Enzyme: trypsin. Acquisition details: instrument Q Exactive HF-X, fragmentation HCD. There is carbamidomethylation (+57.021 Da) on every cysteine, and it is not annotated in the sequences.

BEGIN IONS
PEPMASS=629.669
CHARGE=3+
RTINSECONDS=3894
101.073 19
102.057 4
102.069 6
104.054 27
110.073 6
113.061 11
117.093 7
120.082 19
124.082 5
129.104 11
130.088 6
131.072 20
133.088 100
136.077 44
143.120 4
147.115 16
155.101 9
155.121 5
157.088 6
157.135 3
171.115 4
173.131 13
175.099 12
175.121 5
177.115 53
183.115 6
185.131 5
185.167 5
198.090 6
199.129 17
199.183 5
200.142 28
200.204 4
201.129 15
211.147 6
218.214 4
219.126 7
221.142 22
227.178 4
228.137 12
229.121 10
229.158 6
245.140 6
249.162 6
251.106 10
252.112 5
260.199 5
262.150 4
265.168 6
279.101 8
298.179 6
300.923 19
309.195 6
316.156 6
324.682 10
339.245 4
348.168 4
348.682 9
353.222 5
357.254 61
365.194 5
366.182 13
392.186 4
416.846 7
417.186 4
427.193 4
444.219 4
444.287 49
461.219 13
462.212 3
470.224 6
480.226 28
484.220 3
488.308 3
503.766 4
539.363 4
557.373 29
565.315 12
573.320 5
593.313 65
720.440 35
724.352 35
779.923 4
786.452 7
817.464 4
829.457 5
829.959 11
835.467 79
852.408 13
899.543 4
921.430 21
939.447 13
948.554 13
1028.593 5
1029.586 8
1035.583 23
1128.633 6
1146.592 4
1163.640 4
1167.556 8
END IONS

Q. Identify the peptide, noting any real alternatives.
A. DIHNLMQSLDYLSPLK - 99%

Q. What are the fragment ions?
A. y1 (147.115) | y2 (260.199) | y3 (357.254) | y4 (444.287) | y5 (557.373) | y6 (720.440) | y7 (835.467) | y8 (948.554) | y9 (1035.583) | y10 (1163.640) | b2 (229.121) | b3 (366.182) | b4 (480.226) | b5 (593.313) | b6 (724.352) | b7 (852.408) | b8 (939.447) | b8++ (470.224) | b10 (1167.556) | y1-H2O (129.104) | y1-NH3 (130.088) | y3-H2O (339.245) | y5-H2O (539.363) | y7-H2O (817.464) | y10-H2O++ (573.320) | b3-H2O (348.168) | b4-H2O (462.212) | b8-H2O (921.430) | b8-H2O++ (461.219) | a2 (201.129) | a5 (565.315) | int(NL-CO) (200.142) | int(PL) (211.147) | int(NL) (228.137) | int(DY-CO) (251.106) | int(HN) (252.112) | int(DY) (279.101) | int(LSP) (298.179) | int(SLD) (316.156) | int(LDY) (392.186) | Q immonium (101.073) | M immonium (104.054) | H immonium (110.073) | Y immonium (136.077)

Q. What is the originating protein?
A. Exodeoxyribonuclease 7 large subunit (xseA, A0AAW9K1D2, Carnobacterium maltaromaticum), residues 382 to 397.